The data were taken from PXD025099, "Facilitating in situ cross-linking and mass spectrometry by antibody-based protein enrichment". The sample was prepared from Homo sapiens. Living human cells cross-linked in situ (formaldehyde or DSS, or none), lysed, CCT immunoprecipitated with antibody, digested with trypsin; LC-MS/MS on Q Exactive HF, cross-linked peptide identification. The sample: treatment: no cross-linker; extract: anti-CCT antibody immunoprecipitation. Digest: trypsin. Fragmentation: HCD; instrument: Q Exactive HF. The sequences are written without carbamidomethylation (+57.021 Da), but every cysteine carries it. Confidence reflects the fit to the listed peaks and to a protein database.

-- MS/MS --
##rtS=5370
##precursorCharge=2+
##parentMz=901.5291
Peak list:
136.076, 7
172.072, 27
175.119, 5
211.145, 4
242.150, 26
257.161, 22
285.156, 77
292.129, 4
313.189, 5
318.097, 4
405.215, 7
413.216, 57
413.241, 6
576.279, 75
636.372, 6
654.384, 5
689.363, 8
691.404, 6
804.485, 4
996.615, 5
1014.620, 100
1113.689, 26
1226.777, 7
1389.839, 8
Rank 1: [Carbamyl]-GALQYLVPILTQTLTK
Estimated confidence: 90%
Alternatives: -
Modifications: carbamylation on the N-terminus | Formula: C83H140N20O24 | Monoisotopic mass: 1801.0349 Da | Share of listed intensity explained: 96% | Bonds covered: 8 of 15 | Organism: Homo sapiens
Labelled peaks: 691.404 y6+ | 804.485 y7+ +L | 1014.620 y9+ +PI | 1113.689 y10+ +V | 1226.777 y11+ +L | 1389.839 y12+ +Y | 172.072 b2+ +[Carbamyl]-GA | 285.156 b3+ +L | 413.216 b4+ +Q | 576.279 b5+ +Y | 689.363 b6+ +L | 996.615 y9-H2O+ | 257.161 a3+ | 211.145 int PI | 242.150 int LQ | 292.129 int QY | 313.189 int ALQ | 405.215 int LQY | 654.384 int PILTQT | 136.076 imm. Y